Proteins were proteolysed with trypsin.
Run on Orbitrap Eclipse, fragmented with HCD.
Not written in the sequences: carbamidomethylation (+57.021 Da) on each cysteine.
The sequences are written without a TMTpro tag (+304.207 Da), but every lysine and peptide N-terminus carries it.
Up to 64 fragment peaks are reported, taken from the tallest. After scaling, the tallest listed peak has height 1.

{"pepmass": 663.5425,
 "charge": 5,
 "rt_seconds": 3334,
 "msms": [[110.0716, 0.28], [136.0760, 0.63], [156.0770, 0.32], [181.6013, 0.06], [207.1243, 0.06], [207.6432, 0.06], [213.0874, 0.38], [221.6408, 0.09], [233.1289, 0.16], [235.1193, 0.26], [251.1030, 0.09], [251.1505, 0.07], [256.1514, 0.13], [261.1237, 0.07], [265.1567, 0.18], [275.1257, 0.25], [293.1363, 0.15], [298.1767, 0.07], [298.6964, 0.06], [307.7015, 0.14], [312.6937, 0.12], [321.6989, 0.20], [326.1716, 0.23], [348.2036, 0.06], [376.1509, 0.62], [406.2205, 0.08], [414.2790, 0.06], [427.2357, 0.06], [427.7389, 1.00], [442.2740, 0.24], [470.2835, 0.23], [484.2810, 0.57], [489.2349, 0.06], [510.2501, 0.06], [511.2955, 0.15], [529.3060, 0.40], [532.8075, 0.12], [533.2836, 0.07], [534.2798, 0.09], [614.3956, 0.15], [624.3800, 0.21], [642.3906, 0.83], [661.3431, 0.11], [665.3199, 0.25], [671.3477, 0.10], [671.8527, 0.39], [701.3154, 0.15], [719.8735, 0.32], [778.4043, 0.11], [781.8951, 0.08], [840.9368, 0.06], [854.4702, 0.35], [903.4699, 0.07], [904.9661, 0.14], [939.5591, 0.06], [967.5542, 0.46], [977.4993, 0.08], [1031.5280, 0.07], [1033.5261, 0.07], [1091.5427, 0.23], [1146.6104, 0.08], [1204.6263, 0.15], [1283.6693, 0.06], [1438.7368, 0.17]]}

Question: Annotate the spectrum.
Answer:
ion	m/z
immonium H	110.0716
y3+++	136.0760
y1	156.0770
int(PH-CO)	207.1243
int(PD)	213.0874
b1++	221.6408
int(PY-CO)	233.1289
int(PH)	235.1193
int(HI)	251.1505
b2-H2O++	256.1514
int(PY)	261.1237
b2++	265.1567
y2-H2O	275.1257
y2	293.1363
int(SLP)	298.1767
b3-H2O++	312.6937
b3++	321.6989
int(LPD)	326.1716
int(PHI)	348.2036
int(PYD)	376.1509
y3	406.2205
a1	414.2790
b5++	427.7389
b1	442.2740
b6++	484.2810
int(DLPY)	489.2349
int(MQLH)	510.2501
b2-H2O	511.2955
b2	529.3060
b7++	532.8075
int(PHINA)	533.2836
y4	534.2798
a3	614.3956
b3-H2O	624.3800
b3	642.3906
int(PHINAQ)	661.3431
y5	665.3199
y11++	671.3477
b9++	671.8527
int(PDLPYD)	701.3154
y12++	719.8735
y6	778.4043
b11++	781.8951
y14++	840.9368
b5	854.4702
y16++	904.9661
a6	939.5591
b6	967.5542
y8	977.4993
y9	1091.5427
y10	1204.6263
y12	1438.7368

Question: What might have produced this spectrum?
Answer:
#1 HSLPDLPYDYGALEPHINAQIMQLHH [almost certain, 99%]

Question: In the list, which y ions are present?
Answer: y1, y2, y3, y4, y5, y6, y8, y9, y10, y11, y12, y14 and y16.

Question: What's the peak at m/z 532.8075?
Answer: At m/z 532.8075: b7++, corresponding to the first 7 residues (HSLPDLP), charge 2+.

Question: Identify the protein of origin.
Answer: Superoxide dismutase [Mn], mitochondrial (Sod2, P09671), residues 26 to 51.